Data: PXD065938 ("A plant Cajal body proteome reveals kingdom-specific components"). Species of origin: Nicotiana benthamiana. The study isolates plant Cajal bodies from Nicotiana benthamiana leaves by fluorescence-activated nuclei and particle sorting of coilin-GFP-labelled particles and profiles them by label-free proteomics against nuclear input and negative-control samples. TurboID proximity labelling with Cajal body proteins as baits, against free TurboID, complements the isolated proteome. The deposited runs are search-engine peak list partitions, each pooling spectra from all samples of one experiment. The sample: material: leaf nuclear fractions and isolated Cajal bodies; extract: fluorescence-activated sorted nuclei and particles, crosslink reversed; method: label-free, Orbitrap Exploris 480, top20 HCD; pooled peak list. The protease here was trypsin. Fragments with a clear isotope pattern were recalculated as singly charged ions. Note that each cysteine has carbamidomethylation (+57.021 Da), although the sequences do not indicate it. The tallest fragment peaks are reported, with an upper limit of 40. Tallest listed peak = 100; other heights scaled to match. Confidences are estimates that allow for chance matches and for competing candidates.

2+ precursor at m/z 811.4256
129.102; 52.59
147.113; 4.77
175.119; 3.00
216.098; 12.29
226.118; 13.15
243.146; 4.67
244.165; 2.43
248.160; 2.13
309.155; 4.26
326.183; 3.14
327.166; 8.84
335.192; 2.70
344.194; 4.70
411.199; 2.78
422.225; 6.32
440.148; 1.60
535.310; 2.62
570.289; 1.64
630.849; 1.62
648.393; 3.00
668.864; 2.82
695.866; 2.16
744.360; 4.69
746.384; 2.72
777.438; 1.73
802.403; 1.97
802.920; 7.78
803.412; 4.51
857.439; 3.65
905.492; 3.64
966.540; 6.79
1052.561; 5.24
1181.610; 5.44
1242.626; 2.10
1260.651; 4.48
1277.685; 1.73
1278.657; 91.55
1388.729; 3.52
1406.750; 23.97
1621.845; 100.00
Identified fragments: {"129.102": "y1-H2O", "147.113": "y1", "216.098": "b2", "243.146": "int NK", "248.160": "y2", "326.183": "b3-H2O", "327.166": "b3-NH3", "335.192": "y3", "344.194": "b3", "422.225": "y4", "535.310": "y5", "570.289": "b5", "648.393": "y6", "744.360": "int PQ(+0.98)FQEI", "777.438": "y7", "802.920": "prec-NH3++", "905.492": "y8", "1052.561": "y9", "1181.610": "y10", "1260.651": "y11-H2O", "1278.657": "y11", "1388.729": "y12-H2O", "1406.750": "y12", "1621.845": "prec"}
Match: TNKPQ(+0.98)FQEIISSTK
Assignment confidence: 99%
PTMs: deamidation on Q5
Chemical formula: C71H116N18O25
Cleavages seen: 12 of 13
Observed mass: 1620.837 Da